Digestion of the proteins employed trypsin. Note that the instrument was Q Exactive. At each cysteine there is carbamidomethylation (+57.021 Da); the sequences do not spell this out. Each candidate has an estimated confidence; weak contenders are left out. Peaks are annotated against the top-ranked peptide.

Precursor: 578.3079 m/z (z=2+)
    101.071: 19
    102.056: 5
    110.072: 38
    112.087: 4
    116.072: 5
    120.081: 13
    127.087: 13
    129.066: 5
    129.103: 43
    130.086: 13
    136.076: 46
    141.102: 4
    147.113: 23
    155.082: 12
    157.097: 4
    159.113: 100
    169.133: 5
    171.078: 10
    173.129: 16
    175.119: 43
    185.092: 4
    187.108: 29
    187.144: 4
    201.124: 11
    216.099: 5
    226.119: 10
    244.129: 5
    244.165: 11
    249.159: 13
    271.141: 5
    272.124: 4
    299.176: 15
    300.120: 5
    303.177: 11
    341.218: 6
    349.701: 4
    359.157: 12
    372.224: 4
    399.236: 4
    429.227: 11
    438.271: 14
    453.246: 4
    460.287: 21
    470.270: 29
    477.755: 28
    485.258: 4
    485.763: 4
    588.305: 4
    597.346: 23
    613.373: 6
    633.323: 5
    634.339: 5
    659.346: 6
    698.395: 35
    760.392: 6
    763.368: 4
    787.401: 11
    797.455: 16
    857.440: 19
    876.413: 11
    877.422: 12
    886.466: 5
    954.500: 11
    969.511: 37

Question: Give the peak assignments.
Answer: {"175.119": "y1 +R", "460.287": "y4 +SVV", "597.346": "y5 +H", "299.176": "y5++", "698.395": "y6 +T", "349.701": "y6++", "797.455": "y7 +V", "399.236": "y7++", "969.511": "y9 +GD", "485.258": "y9++", "187.108": "b2 +SV", "244.129": "b3 +G", "359.157": "b4 +D", "226.119": "b3-H2O", "159.113": "a2", "129.103": "internal VG-CO", "157.097": "internal VG", "173.129": "internal VT-CO", "201.124": "internal VT", "272.124": "internal VGD", "110.072": "immonium H", "112.087": "immonium R-NH3", "485.763": "y9++ isotope"}

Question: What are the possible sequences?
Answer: SVGDVTHSVVR (very strong, 99%)

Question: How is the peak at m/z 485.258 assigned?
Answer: m/z 485.258 represents y9++, namely the last 9 residues (GDVTHSVVR), charge 2+.

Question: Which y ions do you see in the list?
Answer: y1, y4, y5, y6, y7 and y9.

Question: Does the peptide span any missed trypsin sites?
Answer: Zero.

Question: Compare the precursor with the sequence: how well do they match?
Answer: A theoretical m/z of 578.3095 puts the error at -2.7 ppm.